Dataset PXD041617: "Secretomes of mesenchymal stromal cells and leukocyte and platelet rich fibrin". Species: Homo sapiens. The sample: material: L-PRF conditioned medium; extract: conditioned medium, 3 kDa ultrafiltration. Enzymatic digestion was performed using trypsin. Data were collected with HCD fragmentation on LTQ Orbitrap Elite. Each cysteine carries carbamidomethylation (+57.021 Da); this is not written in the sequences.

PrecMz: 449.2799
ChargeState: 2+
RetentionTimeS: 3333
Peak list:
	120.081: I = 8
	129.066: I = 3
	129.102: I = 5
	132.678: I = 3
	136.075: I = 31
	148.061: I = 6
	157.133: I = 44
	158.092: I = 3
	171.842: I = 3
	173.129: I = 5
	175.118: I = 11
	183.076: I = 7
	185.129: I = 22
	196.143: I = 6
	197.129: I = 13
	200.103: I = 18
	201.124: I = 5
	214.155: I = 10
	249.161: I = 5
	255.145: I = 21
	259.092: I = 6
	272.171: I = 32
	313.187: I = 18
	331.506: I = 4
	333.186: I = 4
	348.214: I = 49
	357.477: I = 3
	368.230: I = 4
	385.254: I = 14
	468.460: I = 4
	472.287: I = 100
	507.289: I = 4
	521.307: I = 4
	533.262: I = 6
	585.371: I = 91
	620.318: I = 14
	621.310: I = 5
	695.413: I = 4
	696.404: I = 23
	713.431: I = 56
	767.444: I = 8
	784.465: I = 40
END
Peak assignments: 175.118 y1 +R, 272.171 y2 +P, 385.254 y3 +L, 472.287 y4 +S, 585.371 y5 +I, 713.431 y6 +Q, 784.465 y7 +A, 185.129 b2 +LA, 313.187 b3 +Q, 158.092 y1-NH3, 255.145 y2-NH3, 368.230 y3-NH3, 695.413 y6-H2O, 696.404 y6-NH3, 348.214 y6-H2O++, 767.444 y7-NH3, 157.133 a2, 173.129 internal IS-CO, 200.103 internal AQ, 201.124 internal IS
Suggested sequence: LAQISLPR, probability 0.99
Calculated monoisotopic mass: 896.5444 Da
Matched intensity: 79%
From protein: Myeloperoxidase (MPO, P05164)
Position in protein: 694-701
Protein's organism: Homo sapiens
Order not shown by the fragments: none